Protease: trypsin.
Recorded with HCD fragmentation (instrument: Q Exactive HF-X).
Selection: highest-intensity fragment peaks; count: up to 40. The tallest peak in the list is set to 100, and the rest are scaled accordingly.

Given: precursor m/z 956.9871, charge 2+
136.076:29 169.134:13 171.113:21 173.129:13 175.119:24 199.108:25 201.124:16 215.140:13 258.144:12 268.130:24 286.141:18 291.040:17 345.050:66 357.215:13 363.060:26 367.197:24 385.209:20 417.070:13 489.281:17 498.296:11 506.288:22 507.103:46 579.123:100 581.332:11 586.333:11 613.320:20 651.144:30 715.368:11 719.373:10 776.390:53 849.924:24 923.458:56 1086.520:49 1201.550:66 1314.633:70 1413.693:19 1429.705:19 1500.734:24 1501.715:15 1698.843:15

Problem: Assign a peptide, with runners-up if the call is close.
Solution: LTPTSVLDYFGTESVQR
Confidence: firm, 99%

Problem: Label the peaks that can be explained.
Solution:
m/z 1314.633: y11
m/z 1201.550: y10
m/z 923.458: y8
m/z 776.390: y7
m/z 1086.520: y9
m/z 136.076: imm(Y)
m/z 199.108: TP internal
m/z 1500.734: y13
m/z 849.924: y15++
m/z 175.119: y1
m/z 268.130: PTS-H2O internal
m/z 171.113: TP-CO internal
m/z 613.320: PTSVLD internal
m/z 385.209: PTSV internal
m/z 1413.693: y12
m/z 286.141: PTS internal
m/z 489.281: y4
m/z 1698.843: y15
m/z 215.140: b2
m/z 498.296: PTSVL internal
m/z 581.332: b6-H2O
m/z 719.373: y6